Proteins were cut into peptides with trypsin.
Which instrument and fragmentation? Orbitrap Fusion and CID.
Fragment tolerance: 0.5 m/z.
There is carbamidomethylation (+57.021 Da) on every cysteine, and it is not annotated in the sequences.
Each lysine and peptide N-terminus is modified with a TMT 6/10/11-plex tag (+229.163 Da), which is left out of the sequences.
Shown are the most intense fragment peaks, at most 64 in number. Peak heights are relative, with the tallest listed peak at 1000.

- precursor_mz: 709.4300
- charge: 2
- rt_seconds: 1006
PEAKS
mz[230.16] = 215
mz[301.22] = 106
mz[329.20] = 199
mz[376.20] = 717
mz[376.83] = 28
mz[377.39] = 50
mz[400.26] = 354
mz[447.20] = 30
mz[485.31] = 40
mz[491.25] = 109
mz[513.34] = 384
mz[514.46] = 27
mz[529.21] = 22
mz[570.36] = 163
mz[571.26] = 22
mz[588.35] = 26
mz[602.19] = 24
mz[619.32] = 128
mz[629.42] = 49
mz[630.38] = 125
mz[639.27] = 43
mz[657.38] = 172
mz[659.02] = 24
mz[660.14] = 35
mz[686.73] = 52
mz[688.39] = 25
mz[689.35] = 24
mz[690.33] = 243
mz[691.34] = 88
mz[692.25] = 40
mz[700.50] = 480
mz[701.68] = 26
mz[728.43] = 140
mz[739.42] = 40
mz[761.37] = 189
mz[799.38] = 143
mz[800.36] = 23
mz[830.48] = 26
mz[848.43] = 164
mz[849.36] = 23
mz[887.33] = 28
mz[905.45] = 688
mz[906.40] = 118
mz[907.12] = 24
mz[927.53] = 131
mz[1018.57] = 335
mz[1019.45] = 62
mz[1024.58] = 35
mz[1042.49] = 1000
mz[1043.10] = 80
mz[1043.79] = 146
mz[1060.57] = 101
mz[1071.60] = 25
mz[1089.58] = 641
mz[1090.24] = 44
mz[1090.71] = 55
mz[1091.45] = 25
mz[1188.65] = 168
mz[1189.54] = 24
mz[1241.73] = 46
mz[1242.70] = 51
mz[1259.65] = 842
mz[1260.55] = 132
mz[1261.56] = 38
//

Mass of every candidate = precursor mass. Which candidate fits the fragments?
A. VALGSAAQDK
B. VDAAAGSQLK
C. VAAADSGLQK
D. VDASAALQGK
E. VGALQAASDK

Answer: A
Matches (b and y ions) = 18 for A, 6 for B, 8 for C, 5 for D and 8 for E.

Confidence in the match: 99%
Ions assigned: 1042.49 (b9+); 376.20 (y1+); 905.45 (y7+); 1089.58 (y9+); 700.50 (precursor-H2O++); 513.34 (b3+); 400.26 (b2+); 1018.57 (y8+); 690.33 (y4+); 329.20 (b1+); 761.37 (y5+); 657.38 (b5+); 848.43 (y6+); 570.36 (b4+); 799.38 (b7+); 728.43 (b6+); 927.53 (b8+); 619.32 (y3+); 906.40 (y7+ isotope); 491.25 (y2+); 301.22 (a1+); 691.34 (y4+ isotope); 1019.45 (y8+ isotope); 629.42 (a5+); 639.27 (b5-H2O+); 485.31 (a3+); 1024.58 (b9-H2O+); 514.46 (b3+ isotope); 830.48 (y6-H2O+); 1071.60 (y9-H2O+); 849.36 (y6+ isotope); 800.36 (b7+ isotope); 571.26 (b4+ isotope)